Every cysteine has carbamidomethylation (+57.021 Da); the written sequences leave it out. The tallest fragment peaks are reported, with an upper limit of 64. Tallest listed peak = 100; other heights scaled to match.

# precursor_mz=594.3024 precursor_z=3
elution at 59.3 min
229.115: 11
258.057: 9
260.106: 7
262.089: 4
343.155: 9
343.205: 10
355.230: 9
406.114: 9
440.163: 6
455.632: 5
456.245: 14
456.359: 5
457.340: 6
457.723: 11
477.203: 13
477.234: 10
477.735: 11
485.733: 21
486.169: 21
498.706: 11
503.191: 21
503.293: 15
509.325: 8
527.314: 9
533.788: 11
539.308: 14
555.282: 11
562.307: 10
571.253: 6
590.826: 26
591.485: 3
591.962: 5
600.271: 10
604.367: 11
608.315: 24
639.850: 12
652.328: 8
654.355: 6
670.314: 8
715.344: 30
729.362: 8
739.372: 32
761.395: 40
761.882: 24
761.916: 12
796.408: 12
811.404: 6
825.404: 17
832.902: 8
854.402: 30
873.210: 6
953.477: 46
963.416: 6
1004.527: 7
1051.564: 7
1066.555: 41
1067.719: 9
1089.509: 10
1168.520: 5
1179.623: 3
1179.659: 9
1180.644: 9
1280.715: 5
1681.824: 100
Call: VCNEVIIVDSFSKDR 99%
PTMs: only the fixed ones
Molecular formula: C76H125N21O26S
Calculated monoisotopic mass: 1779.8825 Da
Explained intensity: 49%
Backbone bonds with an ion: 8 of 14
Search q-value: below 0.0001
Organism: Flavobacterium johnsoniae
Matched peaks:
229.115: 11 <n/a>
258.057: 9 <n/a>
260.106: 7 <b2>
262.089: 4 <n/a>
343.155: 9 <n/a>
343.205: 10 <n/a>
355.230: 9 <n/a>
406.114: 9 <n/a>
440.163: 6 <n/a>
455.632: 5 <n/a>
456.245: 14 <int. NEVI>
456.359: 5 <n/a>
457.340: 6 <n/a>
457.723: 11 <n/a>
477.203: 13 <n/a>
477.234: 10 <y8^2>
477.735: 11 <y8^2+i>
485.733: 21 <n/a>
486.169: 21 <b4-NH3>
498.706: 11 <n/a>
503.191: 21 <b4>
503.293: 15 <n/a>
509.325: 8 <n/a>
527.314: 9 <n/a>
533.788: 11 <y9^2>
539.308: 14 <n/a>
555.282: 11 <n/a>
562.307: 10 <n/a>
571.253: 6 <n/a>
590.826: 26 <n/a>
591.485: 3 <n/a>
591.962: 5 <n/a>
600.271: 10 <n/a>
604.367: 11 <n/a>
608.315: 24 <n/a>
639.850: 12 <y11^2>
652.328: 8 <n/a>
654.355: 6 <n/a>
670.314: 8 <n/a>
715.344: 30 <b6>
729.362: 8 <n/a>
739.372: 32 <y6>
761.395: 40 <y13^2>
761.882: 24 <n/a>
761.916: 12 <n/a>
796.408: 12 <n/a>
811.404: 6 <b7-NH3>
825.404: 17 <n/a>
832.902: 8 <y14-NH3^2>
854.402: 30 <y7>
873.210: 6 <n/a>
953.477: 46 <y8>
963.416: 6 <n/a>
1004.527: 7 <n/a>
1051.564: 7 <n/a>
1066.555: 41 <y9>
1067.719: 9 <n/a>
1089.509: 10 <n/a>
1168.520: 5 <n/a>
1179.623: 3 <y10>
1179.659: 9 <n/a>
1180.644: 9 <n/a>
1280.715: 5 <n/a>
1681.824: 100 <y14>

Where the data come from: In terms of species, the sample is from Flavobacterium johnsoniae. Sample details: medium: CYE medium. The protein sample was treated with trypsin for digestion. Spectrometer: timsTOF Pro.